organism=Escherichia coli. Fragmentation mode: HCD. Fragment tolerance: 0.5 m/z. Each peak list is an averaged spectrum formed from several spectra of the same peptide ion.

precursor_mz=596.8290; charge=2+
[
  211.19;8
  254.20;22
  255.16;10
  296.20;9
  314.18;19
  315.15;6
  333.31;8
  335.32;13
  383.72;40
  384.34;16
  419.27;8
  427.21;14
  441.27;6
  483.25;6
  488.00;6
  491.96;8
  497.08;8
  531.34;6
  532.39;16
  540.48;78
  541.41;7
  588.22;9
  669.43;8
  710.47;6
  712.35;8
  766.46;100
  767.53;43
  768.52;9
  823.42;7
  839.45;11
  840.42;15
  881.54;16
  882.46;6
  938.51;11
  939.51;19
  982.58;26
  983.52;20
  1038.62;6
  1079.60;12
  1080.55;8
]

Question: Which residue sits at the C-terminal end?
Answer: Arginine [R].

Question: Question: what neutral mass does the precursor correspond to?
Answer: It is 1191.643 Da, since (m/z − 1.00728) × 2 gives that value.

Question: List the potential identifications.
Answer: LPTDPHLMLR, 99%

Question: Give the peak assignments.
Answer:
y3	419.27
y4	532.39
y5	669.43
y5++	335.32
y6	766.46
y6++	383.72
y7	881.54
y7++	441.27
y8	982.58
y8++	491.96
y9	1079.60
y9++	540.48
b2	211.19
b4	427.21
y9-H2O++	531.34
y6 isotope	767.53
y7 isotope	882.46
y8 isotope	983.52
y9 isotope	1080.55